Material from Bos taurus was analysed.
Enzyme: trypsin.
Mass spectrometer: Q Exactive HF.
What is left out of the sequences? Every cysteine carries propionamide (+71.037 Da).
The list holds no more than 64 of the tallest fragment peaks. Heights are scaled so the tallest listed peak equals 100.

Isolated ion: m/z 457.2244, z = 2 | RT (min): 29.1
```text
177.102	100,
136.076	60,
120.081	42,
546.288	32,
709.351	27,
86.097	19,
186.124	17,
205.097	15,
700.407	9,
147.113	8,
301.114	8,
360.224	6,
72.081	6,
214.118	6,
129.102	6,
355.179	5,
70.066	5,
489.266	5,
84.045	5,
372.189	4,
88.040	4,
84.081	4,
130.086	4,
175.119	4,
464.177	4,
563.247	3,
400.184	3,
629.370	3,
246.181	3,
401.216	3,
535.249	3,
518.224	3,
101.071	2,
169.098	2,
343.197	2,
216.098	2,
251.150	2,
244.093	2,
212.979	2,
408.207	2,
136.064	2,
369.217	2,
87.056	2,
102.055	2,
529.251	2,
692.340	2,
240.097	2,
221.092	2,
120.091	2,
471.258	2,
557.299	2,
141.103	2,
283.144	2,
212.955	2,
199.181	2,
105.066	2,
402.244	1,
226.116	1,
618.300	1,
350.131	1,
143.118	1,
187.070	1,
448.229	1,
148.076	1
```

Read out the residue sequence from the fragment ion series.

The precursor m/z of 457.2244 at charge 2+ translates to a neutral mass of 912.434 Da.

y series, read from the C-terminus, starting from water plus a proton (19.018):
y1 147.113: +128.095 = K
y2 246.181: +99.068 = V
y3 360.224: +114.043 = N
y4 489.266: +129.042 = E
y5 546.288: +57.022 = G
y6 709.351: +163.063 = Y
Between the last y ion and the whole peptide (MH+): 204.09 = a gap that fits F + G (order open)

These steps get as far as <gap 204.09>YGENVK, leaving the gaps open.

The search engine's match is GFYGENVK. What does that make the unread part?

204.09 = GF (calculated 204.090)
Whole peptide: calculated 912.434 Da, measured 912.434.

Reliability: high, 99%
Ions assigned: {"72.081": "immonium V", "84.045": "immonium E-H2O", "84.081": "immonium K-NH3", "87.056": "immonium N", "102.055": "immonium E", "120.081": "immonium F", "129.102": "y1-H2O+", "130.086": "y1-NH3+", "136.076": "immonium Y", "147.113": "y1+", "177.102": "a2+", "186.124": "internal NV-CO", "187.070": "internal GE", "205.097": "b2+", "214.118": "internal NV", "216.098": "internal EN-CO", "221.092": "internal YG", "244.093": "internal EN", "246.181": "y2+", "301.114": "internal GEN", "343.197": "y3-NH3+", "355.179": "y6++", "360.224": "y3+", "400.184": "internal GENV", "464.177": "internal YGEN", "471.258": "y4-H2O+", "489.266": "y4+", "546.288": "y5+", "709.351": "y6+"}